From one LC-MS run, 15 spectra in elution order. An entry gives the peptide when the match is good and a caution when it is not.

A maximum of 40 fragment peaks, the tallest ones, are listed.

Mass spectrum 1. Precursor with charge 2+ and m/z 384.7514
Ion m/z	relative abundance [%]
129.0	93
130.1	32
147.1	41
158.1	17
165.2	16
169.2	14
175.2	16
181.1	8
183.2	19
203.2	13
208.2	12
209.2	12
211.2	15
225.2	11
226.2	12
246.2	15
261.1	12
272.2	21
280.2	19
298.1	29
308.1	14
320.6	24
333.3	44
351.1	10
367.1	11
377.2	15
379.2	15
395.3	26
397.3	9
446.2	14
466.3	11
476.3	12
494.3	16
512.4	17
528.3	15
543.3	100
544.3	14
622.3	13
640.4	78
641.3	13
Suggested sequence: KPPISVK, probability 0.99
Theoretical neutral mass: 767.4905 Da | Bond coverage: 6 of 6 | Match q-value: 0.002
Fragment ions: 129.0 (y1-H2O); 147.1 (y1); 208.2 (b2-H2O); 209.2 (b2-NH3); 226.2 (b2); 246.2 (y2); 272.2 (y5++); 333.3 (y3); 446.2 (y4); 543.3 (y5); 544.3 (y5 13C); 622.3 (b6); 640.4 (y6); 641.3 (y6 13C)

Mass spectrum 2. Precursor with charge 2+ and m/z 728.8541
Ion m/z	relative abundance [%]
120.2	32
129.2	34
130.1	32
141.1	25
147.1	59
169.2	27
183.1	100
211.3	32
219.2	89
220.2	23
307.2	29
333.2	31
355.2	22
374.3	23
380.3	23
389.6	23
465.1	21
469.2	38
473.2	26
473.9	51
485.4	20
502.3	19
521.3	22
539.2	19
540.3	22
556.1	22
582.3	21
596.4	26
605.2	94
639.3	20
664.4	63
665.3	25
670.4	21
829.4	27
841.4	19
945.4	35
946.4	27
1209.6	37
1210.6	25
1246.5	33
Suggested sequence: PITTVC(cam)QHNVC(cam)K, probability 0.65; or none of these, probability 0.35
Fragment ions: 129.2 (y1-H2O); 147.1 (y1); 183.1 (a2); 211.3 (b2); 307.2 (y2); 469.2 (b8++); 473.2 (y7++); 502.3 (y4-H2O); 639.3 (y5-H2O); 945.4 (y7); 1246.5 (y10)

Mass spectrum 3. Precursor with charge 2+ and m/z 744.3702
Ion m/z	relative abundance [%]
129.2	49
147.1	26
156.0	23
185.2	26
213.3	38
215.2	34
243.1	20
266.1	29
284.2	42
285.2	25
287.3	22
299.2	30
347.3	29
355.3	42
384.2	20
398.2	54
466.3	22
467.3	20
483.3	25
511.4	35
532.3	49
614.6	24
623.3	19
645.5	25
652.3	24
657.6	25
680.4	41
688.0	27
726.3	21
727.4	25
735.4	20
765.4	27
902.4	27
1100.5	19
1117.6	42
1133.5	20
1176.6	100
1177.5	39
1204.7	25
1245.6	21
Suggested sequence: no confident match

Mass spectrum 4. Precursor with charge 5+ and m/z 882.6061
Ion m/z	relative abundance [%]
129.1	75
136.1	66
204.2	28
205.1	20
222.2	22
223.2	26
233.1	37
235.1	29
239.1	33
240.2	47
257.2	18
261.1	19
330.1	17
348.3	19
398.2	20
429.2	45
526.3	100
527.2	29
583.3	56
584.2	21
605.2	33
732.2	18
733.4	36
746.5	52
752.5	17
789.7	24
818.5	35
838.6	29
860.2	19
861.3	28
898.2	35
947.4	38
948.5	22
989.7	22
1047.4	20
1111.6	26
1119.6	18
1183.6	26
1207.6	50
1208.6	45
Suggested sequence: KQPHGGQQKPSYGSGYQSHQGQQQSYNQSPYSNYGPPQGK selected as M+1, probability 0.75; or KQPHGGQQKPSYGSGYQSHQGQQQSYNQSPYSN(deam)YGPPQGK, probability 0.10; or none of these, probability 0.15
Fragment ions (top candidate): 129.1 (y1-H2O or b2++); 136.1 (imm Y); 204.2 (y2); 239.1 (b2-H2O); 257.2 (b2); 429.2 (y4); 526.3 (y5); 527.2 (y5 13C); 583.3 (y6); 584.2 (y6 13C); 605.2 (b6); 733.4 (b7); 746.5 (y7); 789.7 (b22+++); 861.3 (b8); 947.4 (y9); 948.5 (y9 13C); 1119.6 (b21++); 1183.6 (b22++ or b32+++); 1207.6 (y11); 1208.6 (y11 13C)

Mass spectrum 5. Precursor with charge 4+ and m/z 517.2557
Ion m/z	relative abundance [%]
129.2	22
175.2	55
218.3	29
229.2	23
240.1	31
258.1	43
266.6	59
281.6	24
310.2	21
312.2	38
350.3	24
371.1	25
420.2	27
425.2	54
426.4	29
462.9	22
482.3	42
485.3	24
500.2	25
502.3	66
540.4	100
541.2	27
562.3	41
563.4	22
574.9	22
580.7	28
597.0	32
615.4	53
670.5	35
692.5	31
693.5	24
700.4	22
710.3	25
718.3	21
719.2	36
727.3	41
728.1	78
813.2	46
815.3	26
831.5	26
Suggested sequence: QELMVALLSQLC(cam)WSAC(cam)R selected as M+1, probability 0.70; or STFC(cam)SQDIMGPNILQNLK, probability 0.10; or none of these, probability 0.20
Fragment ions (top candidate): 175.2 (y1); 258.1 (b2); 371.1 (b3); 420.2 (y6++); 485.3 (b4-NH3); 502.3 (b4)

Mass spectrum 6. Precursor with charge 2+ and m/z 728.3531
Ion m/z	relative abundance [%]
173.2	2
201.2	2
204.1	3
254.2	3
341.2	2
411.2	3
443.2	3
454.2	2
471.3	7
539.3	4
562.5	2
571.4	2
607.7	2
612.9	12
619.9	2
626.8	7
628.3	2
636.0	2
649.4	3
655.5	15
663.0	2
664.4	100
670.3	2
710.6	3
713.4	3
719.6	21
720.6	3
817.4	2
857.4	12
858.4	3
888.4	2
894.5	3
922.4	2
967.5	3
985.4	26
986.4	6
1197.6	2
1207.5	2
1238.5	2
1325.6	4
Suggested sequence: ISNRPAFMPSEGK with a sodium ion in place of a proton (+21.982 Da); the site is not settled, probability 0.45; or LSNRPAFMPSEGK, carrying a sodium ion in place of a proton (+21.982 Da) at an undetermined site, probability 0.45
Fragment ions (top candidate): 173.2 (a2); 201.2 (b2); 204.1 (y2); 443.2 (a4); 454.2 (b4-NH3); 471.3 (b4); 539.3 (y5); 571.4 (y10++); 628.3 (y11++); 655.5 (b12++); 670.3 (y6); 719.6 (p-H2O++); 817.4 (y7); 888.4 (y8); 967.5 (y9-H2O); 985.4 (y9); 986.4 (y9 13C); 1238.5 (y11-NH3); 1325.6 (y12-NH3)

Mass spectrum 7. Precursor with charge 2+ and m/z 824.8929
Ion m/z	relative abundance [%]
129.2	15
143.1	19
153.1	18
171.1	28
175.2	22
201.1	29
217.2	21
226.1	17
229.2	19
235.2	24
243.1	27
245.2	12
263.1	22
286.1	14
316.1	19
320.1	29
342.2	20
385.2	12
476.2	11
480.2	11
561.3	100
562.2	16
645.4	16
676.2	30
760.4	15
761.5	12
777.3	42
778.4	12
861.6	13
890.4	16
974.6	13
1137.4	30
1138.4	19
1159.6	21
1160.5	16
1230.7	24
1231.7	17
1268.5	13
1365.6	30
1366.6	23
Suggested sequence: AVIPMSC(cam)ITN(deam)GSGANR, probability 0.80; or AVIPMSC(cam)ITNGSGAN(deam)R, probability 0.15
Fragment ions (top candidate): 143.1 (a2); 153.1 (b2-H2O); 171.1 (b2); 175.2 (y1); 342.2 (y3-H2O); 561.3 (y6); 562.2 (y6 13C); 676.2 (y7); 760.4 (y8-NH3); 777.3 (y8); 778.4 (y8 13C); 890.4 (y9); 1137.4 (y11); 1138.4 (y11 13C); 1268.5 (y12); 1365.6 (y13); 1366.6 (y13 13C)

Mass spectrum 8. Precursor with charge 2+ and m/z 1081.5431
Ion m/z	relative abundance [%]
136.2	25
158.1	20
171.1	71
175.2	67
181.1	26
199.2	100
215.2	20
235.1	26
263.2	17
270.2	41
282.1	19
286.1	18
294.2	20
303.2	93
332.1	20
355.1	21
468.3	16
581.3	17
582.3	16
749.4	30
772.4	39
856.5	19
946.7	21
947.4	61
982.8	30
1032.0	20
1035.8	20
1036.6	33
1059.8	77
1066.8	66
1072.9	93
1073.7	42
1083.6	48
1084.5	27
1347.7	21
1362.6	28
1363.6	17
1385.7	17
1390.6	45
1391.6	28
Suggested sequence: VVAPTISSPVC(cam)QEQLVEAGR plus a sodium ion in place of a proton (+21.982 Da), site not determined, probability 0.40; or none of these, probability 0.60
Fragment ions: 158.1 (y1-NH3); 171.1 (a2); 175.2 (y1); 181.1 (b2-H2O); 199.2 (b2); 215.2 (y2-NH3); 270.2 (b3); 286.1 (y3-NH3); 303.2 (y3); 468.3 (b5); 581.3 (b6); 772.4 (y7); 947.4 (y17++); 982.8 (y18++); 1032.0 (y19++); 1072.9 (p-H2O++); 1390.6 (b13); 1391.6 (b13 13C)

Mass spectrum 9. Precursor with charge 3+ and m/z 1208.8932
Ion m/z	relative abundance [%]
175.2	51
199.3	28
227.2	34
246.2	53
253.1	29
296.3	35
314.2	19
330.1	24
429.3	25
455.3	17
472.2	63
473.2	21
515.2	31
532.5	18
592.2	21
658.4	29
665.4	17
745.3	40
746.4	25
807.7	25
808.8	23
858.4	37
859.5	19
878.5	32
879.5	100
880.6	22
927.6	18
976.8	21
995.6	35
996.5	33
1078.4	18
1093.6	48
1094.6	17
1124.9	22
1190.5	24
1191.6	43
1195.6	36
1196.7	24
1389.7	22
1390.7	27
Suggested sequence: LLSVHDFDFEGDSDDSTQPQGHSLHLSSVPEAR selected as M+2, probability 0.90
Theoretical neutral mass: 3621.6608 Da | Bond coverage: 15 of 32 | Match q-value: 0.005
Fragment ions: 175.2 (y1); 199.3 (a2); 227.2 (b2); 246.2 (y2); 314.2 (b3); 330.1 (y6++); 455.3 (y4-NH3); 472.2 (y4); 473.2 (y4 13C); 658.4 (y6); 665.4 (b6); 745.3 (y7); 746.4 (y7 13C); 807.7 (y23+++); 858.4 (y8); 859.5 (y8 13C); 927.6 (b8); 995.6 (y9); 1124.9 (y21++); 1195.6 (y11); 1196.7 (y11 13C); 1389.7 (y13)

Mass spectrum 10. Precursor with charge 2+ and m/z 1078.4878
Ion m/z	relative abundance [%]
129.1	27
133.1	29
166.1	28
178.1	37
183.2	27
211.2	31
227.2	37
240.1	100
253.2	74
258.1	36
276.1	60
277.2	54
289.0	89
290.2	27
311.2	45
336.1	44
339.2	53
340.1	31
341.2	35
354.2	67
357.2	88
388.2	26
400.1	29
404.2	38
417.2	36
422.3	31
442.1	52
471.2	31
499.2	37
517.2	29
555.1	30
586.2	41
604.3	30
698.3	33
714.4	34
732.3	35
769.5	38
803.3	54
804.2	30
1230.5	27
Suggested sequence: DHTYSQASTGLSVGGIC(cam)QQF, probability 0.90
Theoretical neutral mass: 2154.9640 Da | Bond coverage: 8 of 19 | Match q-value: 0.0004
Fragment ions: 166.1 (y1); 253.2 (b2); 276.1 (y2-H2O); 336.1 (b3-H2O); 354.2 (b3); 404.2 (y3-H2O); 422.3 (y3); 499.2 (b4-H2O); 517.2 (b4); 586.2 (b5-H2O); 604.3 (b5); 714.4 (b6-H2O); 732.3 (b6); 803.3 (b7); 804.2 (b7 13C); 1230.5 (b12-H2O)

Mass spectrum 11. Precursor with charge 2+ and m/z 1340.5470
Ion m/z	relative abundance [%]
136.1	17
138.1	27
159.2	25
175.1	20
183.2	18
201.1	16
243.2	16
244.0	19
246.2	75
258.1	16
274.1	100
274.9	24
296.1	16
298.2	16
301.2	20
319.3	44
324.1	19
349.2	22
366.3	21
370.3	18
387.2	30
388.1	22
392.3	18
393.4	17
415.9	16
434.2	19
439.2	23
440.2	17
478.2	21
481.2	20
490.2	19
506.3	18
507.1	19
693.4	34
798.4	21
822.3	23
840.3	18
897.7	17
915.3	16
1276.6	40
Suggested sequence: C(cam)LIC(cam)YDYDLC(cam)ASC(cam)YESGATTTR selected as M+1, probability 0.85; or none of these, probability 0.15
Theoretical neutral mass: 2678.0757 Da | Bond coverage: 6 of 21 | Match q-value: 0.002
Fragment ions: 136.1 (imm Y); 175.1 (y1); 246.2 (a2); 258.1 (y2-H2O); 274.1 (b2); 387.2 (b3); 478.2 (y4); 693.4 (y7); 822.3 (y8)

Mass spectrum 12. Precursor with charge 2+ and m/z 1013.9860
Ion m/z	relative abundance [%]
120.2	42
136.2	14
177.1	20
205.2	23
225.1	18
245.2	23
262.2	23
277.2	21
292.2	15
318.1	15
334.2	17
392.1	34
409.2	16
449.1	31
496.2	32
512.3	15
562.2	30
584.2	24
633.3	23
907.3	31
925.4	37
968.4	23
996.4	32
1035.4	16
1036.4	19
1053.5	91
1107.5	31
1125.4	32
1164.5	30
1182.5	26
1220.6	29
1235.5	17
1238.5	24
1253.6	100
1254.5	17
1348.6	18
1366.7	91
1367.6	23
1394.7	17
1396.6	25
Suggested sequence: LGFEDVIAEPVTTHSFDK and a sodium ion in place of a proton (+21.982 Da), position not fixed by the fragments, probability 0.90
Fragment ions: 120.2 (imm F); 245.2 (y2-NH3); 262.2 (y2); 318.1 (b3); 409.2 (y3); 496.2 (y4); 562.2 (b5); 633.3 (y5); 968.4 (a9); 996.4 (b9); 1182.5 (y10); 1235.5 (y11-H2O); 1253.6 (y11); 1254.5 (y11 13C); 1348.6 (y12-H2O); 1366.7 (y12); 1367.6 (y12 13C); 1394.7 (b13)

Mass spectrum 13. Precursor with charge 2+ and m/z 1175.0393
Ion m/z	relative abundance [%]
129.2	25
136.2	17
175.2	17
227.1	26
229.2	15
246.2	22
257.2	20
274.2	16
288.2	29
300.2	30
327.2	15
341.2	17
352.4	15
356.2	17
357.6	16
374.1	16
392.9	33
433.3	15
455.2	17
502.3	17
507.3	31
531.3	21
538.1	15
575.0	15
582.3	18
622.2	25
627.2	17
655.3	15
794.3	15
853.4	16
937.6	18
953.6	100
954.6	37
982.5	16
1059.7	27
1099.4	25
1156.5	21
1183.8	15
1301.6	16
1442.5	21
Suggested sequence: NMFHPM(ox)DFEDDPLVLNEIR selected as M+1, probability 0.75; or none of these, probability 0.25
Fragment ions: 175.2 (y1); 229.2 (b2-NH3); 246.2 (b2); 288.2 (y2); 392.9 (b3); 502.3 (a4); 531.3 (y4); 627.2 (b5); 953.6 (y8); 954.6 (y8 13C); 1183.8 (y10)

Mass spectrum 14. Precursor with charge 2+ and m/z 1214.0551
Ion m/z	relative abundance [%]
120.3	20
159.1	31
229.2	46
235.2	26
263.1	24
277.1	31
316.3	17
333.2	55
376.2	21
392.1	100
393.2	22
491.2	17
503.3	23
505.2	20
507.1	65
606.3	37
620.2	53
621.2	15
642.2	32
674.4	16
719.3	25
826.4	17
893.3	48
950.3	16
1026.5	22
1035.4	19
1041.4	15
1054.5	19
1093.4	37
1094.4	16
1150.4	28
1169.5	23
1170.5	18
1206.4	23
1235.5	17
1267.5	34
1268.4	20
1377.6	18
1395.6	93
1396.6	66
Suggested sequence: IDFEDVIAEPEGTHSFDGIWK with a sodium ion in place of a proton (+21.982 Da) (unlocalised), probability 0.40; or none of these, probability 0.60
Fragment ions: 159.1 (imm W); 229.2 (b2); 316.3 (y2-NH3); 333.2 (y2); 376.2 (b3); 503.3 (y4); 505.2 (b4); 620.2 (b5); 621.2 (b5 13C); 719.3 (b6); 1026.5 (a9 or y18++); 1054.5 (b9)

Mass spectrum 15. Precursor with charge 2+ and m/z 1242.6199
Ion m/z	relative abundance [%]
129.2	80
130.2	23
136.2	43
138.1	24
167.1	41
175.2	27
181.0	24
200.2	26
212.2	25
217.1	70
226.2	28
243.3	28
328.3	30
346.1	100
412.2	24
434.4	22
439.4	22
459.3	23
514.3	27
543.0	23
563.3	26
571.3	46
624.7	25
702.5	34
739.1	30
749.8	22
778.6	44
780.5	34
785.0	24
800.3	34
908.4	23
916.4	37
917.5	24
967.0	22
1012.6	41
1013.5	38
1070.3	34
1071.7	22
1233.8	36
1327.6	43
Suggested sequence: SEEIKDTILQTVDLVSQETGEK with a sodium ion in place of a proton (+21.982 Da); the site is not settled, probability 0.40; or none of these, probability 0.60
Fragment ions: 217.1 (b2); 346.1 (b3); 459.3 (b4); 702.5 (b6); 785.0 (y14++); 800.3 (y7); 916.4 (b8); 917.5 (b8 13C); 1012.6 (y9); 1070.3 (y19++); 1233.8 (p-H2O++); 1327.6 (y12)

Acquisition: The biological material was derived from Homo sapiens. Sample conditions: run type: fraction series; strain: HCCLM3; material: cultured cells; health: hepatocellular carcinoma; medium: DMEM with 10% fetal bovine serum; extract: whole-cell lysate tryptic peptides, high-pH reversed-phase fractionated; fraction: 4. The protease used was trypsin. Which instrument and fragmentation? Q Exactive HF and HCD. The fragment scans are low resolution (about ±0.5 m/z).